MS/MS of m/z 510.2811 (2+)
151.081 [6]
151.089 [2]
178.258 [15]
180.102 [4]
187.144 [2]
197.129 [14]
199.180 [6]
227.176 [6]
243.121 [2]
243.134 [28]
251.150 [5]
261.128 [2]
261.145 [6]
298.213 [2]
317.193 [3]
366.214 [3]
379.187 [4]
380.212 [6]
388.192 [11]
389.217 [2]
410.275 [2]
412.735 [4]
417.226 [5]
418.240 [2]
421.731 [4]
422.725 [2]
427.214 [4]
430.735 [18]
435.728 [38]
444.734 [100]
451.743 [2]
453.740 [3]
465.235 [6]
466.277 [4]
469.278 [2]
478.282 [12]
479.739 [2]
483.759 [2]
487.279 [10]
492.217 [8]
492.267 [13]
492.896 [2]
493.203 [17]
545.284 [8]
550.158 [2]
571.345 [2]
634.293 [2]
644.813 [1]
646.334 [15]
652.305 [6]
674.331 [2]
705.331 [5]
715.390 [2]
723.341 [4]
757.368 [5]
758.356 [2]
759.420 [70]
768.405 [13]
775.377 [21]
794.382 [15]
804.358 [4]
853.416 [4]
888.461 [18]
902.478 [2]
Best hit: IM[+15.9949]RQTLEL
Estimated confidence: low
Other contenders: IM[+15.9949]RQTLEI (low)
I/L variants: identical fragment masses.
Measured neutral mass: 1018.548 Da
Identified fragments, assuming the first: {"y2": 261.15, "y7²⁺": 453.74, "b2": 261.13, "b3": 417.23, "b4": 545.28, "b5": 646.33, "b6": 759.42, "b6²⁺": 380.21, "b7": 888.46, "b7²⁺": 444.73, "y2-H2O": 243.13, "b2-CH4SO": 197.13, "b7-H2O²⁺": 435.73, "precursor-CH4SO²⁺": 478.28}

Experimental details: Sample source (organism): Homo sapiens. Recorded for this sample: material: brain tumor tissue; clinical group: medulloblastoma; extract: HLA class I immunoprecipitation (W6/32). Measurement was carried out with no protease digestion. Instrument and fragmentation method: Orbitrap Fusion Lumos, CID.